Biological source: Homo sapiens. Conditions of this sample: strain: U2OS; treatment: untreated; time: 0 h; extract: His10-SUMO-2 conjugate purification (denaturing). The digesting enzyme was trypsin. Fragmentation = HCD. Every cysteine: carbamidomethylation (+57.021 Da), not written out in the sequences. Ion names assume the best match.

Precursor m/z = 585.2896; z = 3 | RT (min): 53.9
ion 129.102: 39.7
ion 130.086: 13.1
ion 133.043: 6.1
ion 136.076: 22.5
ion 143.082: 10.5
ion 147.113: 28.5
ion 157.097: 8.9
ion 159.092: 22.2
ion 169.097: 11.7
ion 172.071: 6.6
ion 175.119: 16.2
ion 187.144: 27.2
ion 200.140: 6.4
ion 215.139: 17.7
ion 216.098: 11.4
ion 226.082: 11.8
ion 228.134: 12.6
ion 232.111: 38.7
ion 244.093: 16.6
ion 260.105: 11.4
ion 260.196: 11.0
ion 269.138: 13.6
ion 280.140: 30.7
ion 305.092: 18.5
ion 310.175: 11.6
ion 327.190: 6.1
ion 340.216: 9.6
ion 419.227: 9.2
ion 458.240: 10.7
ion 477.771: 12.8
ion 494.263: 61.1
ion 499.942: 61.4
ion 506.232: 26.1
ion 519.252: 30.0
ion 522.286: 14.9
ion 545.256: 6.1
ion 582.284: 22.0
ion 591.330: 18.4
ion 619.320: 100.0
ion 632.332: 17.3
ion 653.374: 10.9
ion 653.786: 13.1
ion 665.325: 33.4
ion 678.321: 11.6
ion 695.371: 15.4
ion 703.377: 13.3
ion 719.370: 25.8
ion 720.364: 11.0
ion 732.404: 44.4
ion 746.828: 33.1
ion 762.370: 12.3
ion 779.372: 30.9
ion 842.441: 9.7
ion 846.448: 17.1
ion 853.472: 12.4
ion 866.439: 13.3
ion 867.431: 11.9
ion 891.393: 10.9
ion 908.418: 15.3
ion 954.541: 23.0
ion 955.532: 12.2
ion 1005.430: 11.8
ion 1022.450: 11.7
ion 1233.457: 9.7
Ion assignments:
m/z 619.320: b5
m/z 494.263: y4
m/z 732.404: b6
m/z 129.102: y1-18
m/z 665.325: y6
m/z 779.372: y7
m/z 280.140: b2
m/z 147.113: y1
m/z 506.232: b4
m/z 136.076: Y immonium
m/z 846.448: b7
m/z 908.418: y8
m/z 130.086: y1-17
m/z 1005.430: y9-17
m/z 1022.450: y9
m/z 310.175: y2
m/z 891.393: y8-17
m/z 143.082: b1
Candidate: (carb)-VHPEIINENGNPSYK
Assignment confidence: 0.99
Chemical formula: C76H116N22O26; Share of listed intensity explained: 42%; Bond coverage: 11 of 14; Protein: Thioredoxin domain-containing protein 12 (TXNDC12, O95881); Location: 124-138; Protein's organism: Homo sapiens; Measured neutral mass: 1752.847 Da